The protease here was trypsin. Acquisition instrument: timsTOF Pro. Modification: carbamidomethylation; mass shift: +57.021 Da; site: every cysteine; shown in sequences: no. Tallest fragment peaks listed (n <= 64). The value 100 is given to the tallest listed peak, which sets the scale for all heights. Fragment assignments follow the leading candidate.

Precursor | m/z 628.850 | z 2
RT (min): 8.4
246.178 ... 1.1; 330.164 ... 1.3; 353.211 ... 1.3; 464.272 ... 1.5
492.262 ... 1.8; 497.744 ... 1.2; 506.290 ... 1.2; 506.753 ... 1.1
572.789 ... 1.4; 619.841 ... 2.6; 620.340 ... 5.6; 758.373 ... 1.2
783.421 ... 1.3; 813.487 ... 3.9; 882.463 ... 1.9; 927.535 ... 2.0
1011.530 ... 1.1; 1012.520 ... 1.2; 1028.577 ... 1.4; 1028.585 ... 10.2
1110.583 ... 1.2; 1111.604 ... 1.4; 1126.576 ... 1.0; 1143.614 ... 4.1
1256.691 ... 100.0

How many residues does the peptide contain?
Residue count: 12.

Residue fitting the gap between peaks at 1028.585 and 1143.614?
That is a gap of 115.029, so it matches aspartate (D) (residue mass 115.027).

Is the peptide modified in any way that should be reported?
Negative.

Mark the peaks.
y2 +VK 246.178 | y8 813.487 | y9 +N 927.535 | y9^2 464.272 | y10 +T 1028.585 | y11 +D 1143.614 | b3 +IDT 330.164 | b7 758.373 | b10 +PGV 1011.530 | b11 +V 1110.583 | y10-NH3^2 506.290 | y11-NH3 1126.576 | b10-NH3^2 497.744 | parent-H2O^2 619.841 | parent-NH3^2 620.340 | parent 1256.691

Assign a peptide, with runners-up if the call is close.
IDTNGTRPGVVK
Estimated confidence: 0.99

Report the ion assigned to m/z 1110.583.
The peak at m/z 1110.583 is b11: the first 11 residues (IDTNGTRPGVV), charge 1+.